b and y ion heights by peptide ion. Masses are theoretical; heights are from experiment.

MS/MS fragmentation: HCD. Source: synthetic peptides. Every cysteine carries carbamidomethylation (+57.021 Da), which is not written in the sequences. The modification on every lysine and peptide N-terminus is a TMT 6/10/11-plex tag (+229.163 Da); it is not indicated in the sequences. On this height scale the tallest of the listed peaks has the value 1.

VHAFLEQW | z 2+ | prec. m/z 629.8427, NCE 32
205.0972;0.190 = y1
333.1557;0.090 = y2
342.7052;0.720 = b4²⁺
399.2472;0.330 = b5²⁺
462.1983;0.010 = y3
463.7685;0.470 = b6²⁺
466.2975;0.360 = b2
527.7978;0.170 = b7²⁺
537.3347;0.760 = b3
684.4031;1.000 = b4
797.4871;0.550 = b5
926.5297;0.740 = b6
1054.5883;0.120 = b7

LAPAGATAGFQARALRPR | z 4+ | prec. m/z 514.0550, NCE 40
175.1190;0.070 = y1
272.1717;0.070 = y2
343.2543;0.250 = b1
414.2914;1.000 = b2
414.9108;0.040 = y11³⁺
448.5934;0.040 = y12³⁺
484.2990;0.010 = y8²⁺
511.3441;0.030 = b3
557.8333;0.020 = y9²⁺
582.3813;0.150 = b4
586.3440;0.200 = y10²⁺
612.3940;0.030 = y5
621.8625;0.200 = y11²⁺
639.4027;0.430 = b5
672.3864;0.130 = y12²⁺
707.9049;0.040 = y13²⁺
710.4398;0.110 = b6
736.4156;0.080 = y14²⁺
771.9342;0.040 = y15²⁺
811.4875;0.010 = b7

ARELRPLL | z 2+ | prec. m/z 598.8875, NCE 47
132.1019;0.361 = y1
245.1860;0.611 = y2
301.2073;0.861 = b1
342.2387;0.750 = y3
350.2212;0.167 = b4²⁺
428.2717;0.583 = b5²⁺
457.3084;0.666 = b2
476.7981;0.222 = b6²⁺
498.3398;1.000 = y4
586.3510;0.472 = b3
611.4239;0.778 = y5
699.4351;0.972 = b4
740.4665;0.194 = y6

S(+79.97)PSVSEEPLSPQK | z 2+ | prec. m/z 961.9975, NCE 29
376.2757;0.340 = y1
397.1686;0.990 = b1
504.3343;0.030 = y2
581.2534;0.010 = b3
601.3871;1.000 = y3
680.3218;0.080 = b4
688.4191;0.350 = y4
763.9168;0.030 = y12²⁺
801.5032;0.030 = y5
896.3964;0.070 = b6
898.5559;0.730 = y6
1025.4390;0.250 = b7
1027.5985;0.150 = y7
1156.6411;0.080 = y8
1235.5758;0.050 = b9
1243.6731;0.270 = y9
1322.6078;0.020 = b10
1342.7416;0.050 = y10
1429.7736;0.020 = y11
1526.8263;0.370 = y12

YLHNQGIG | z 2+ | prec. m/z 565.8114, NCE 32
189.1234;0.020 = y2
374.2034;0.020 = y4
379.2133;0.260 = b4²⁺
393.2336;0.040 = b1
443.2426;0.380 = b5²⁺
471.7534;1.000 = b6²⁺
506.3176;0.130 = b2
528.2954;0.110 = b7²⁺
643.3765;0.180 = b3
757.4194;0.100 = b4
885.4780;0.010 = b5
942.4995;0.020 = b6

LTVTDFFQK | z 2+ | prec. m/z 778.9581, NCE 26
343.2543;0.660 = b1
376.2757;0.360 = y1
444.3019;0.320 = b2
504.3343;0.220 = y2
543.3704;0.360 = b3
644.4180;0.180 = b4
651.4027;0.190 = y3
759.4450;1.000 = b5
798.4711;0.920 = y4
906.5134;0.140 = b6
913.4981;0.210 = y5
1014.5458;0.430 = y6
1053.5818;0.150 = b7
1113.6141;0.210 = y7
1181.6404;0.160 = b8
1214.6619;0.510 = y8

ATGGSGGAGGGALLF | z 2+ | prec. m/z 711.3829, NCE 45
166.0863;0.120 = y1
279.1703;0.080 = y2
301.2073;0.230 = b1
402.2550;0.140 = b2
459.2765;0.120 = b3
516.2979;0.210 = b4
603.3300;0.170 = b5
660.3514;0.170 = b6
717.3729;1.000 = b7
788.4100;0.260 = b8
845.4315;0.110 = b9
902.4529;0.160 = b10
959.4744;0.460 = b11
1030.5115;0.160 = b12